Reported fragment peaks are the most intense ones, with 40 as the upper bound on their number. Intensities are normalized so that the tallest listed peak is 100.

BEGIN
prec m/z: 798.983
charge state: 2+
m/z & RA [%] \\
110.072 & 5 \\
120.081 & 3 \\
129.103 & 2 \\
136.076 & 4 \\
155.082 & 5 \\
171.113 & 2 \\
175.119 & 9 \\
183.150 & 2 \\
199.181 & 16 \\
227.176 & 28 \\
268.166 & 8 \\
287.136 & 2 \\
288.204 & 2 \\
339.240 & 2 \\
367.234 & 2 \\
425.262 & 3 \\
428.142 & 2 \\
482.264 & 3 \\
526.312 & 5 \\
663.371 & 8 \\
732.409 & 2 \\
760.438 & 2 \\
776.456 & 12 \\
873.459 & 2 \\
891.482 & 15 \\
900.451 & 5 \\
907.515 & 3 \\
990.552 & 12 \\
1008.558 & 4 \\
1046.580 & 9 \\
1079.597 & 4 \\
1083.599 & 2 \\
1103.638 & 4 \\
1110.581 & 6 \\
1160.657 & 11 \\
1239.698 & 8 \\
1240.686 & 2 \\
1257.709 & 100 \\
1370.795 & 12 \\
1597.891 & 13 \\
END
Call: ILLPGLVDLHTHLR [99%]
Modifications: none
Molecular formula: C74H125N21O18
Monoisotopic mass: 1595.9511 Da
Intensity explained: 80%
Backbone bonds with an ion: 12 of 13
Taxon: Streptomyces rimosus
Peak labels: 1257.709 [y11], 227.176 [b2], 199.181 [a2], 891.482 [y7], 990.552 [y8], 1370.795 [y12], 776.456 [y6], 1160.657 [y10], 175.119 [y1], 268.166 [LPG internal], 1239.698 [y11-H2O], 663.371 [y5], 110.072 [imm H], 526.312 [y4], 155.082 [PG internal], 1103.638 [y9], 482.264 [PGLVD internal], 425.262 [y3], 367.234 [PGLV internal], 1240.686 [y11-NH3], 288.204 [y2], 171.113 [GL internal]

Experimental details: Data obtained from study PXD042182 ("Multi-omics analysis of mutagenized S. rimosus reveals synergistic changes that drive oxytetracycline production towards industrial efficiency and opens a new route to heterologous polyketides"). Organism: Streptomyces rimosus subsp. rimosus. Recorded for this sample: material: cells. The sample was digested using trypsin. Instrument: Q Exactive HF. The peak lists were processed by MaxQuant, which moves fragments of known charge to their 1+ m/z.